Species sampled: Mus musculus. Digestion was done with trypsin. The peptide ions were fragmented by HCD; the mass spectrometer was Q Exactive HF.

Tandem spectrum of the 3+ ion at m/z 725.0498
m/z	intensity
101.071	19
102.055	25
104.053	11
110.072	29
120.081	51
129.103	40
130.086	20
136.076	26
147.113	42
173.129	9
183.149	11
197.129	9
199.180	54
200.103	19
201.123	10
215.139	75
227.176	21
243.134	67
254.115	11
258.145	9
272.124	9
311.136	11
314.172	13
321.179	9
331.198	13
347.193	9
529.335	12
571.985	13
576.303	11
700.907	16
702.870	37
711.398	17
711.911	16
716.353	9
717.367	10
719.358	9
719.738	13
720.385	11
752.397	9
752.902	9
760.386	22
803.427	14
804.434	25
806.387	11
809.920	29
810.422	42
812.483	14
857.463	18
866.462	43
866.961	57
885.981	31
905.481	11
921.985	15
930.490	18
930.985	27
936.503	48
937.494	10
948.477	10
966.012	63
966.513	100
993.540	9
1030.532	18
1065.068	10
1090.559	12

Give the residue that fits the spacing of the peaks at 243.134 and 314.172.
The observed gap, 71.038, agrees with the residue mass of alanine (A), 71.037.

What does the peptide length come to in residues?
The peptide is 19 residues long.

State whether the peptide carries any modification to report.
Nope.

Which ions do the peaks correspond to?
- 147.113: y1+ +K
- 347.193: y3+ +AE
- 576.303: y5+ +TQ
- 806.387: y7+ +TE
- 702.870: y12++
- 760.386: y13++ +D
- 809.920: y14++ +V
- 866.462: y15++ +L
- 930.490: y16++ +Q
- 966.012: y17++ +A
- 1030.532: y18++ +E
- 243.134: b2+ +LE
- 314.172: b3+ +A
- 129.103: y1-H2O+
- 130.086: y1-NH3+
- 258.145: y2-H2O+
- 857.463: y15-H2O++
- 921.985: y16-NH3++
- 215.139: a2+
- 101.071: imm(Q)
- 102.055: imm(E)
- 810.422: y14++ 13C
- 866.961: y15++ 13C
- 930.985: y16++ 13C
- 966.513: y17++ 13C

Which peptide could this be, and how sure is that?
LEAQLVDLRSELTETQAEK [very strong, 99%]